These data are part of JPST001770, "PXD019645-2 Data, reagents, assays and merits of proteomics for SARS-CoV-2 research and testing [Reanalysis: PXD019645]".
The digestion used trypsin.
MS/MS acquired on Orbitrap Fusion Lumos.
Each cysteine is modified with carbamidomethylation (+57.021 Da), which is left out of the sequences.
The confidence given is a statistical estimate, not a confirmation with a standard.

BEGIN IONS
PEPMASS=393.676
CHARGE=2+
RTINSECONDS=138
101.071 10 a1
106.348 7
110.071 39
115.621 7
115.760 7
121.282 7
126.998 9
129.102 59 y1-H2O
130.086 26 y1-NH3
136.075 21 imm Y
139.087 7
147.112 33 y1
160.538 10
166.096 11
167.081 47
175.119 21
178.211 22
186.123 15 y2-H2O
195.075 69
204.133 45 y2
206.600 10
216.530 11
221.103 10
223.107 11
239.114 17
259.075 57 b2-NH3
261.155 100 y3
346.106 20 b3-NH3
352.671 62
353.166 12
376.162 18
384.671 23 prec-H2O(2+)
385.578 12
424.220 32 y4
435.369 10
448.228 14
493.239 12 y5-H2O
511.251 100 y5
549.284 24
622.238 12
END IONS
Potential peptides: {"QM(ox)SYGGK": "99%"}
Formula: C32H51N9O12S
Matched intensity: 53%
Bonds covered: 5 of 6
Measured neutral mass: 785.337 Da
Stretches of unproven order: Q1-M2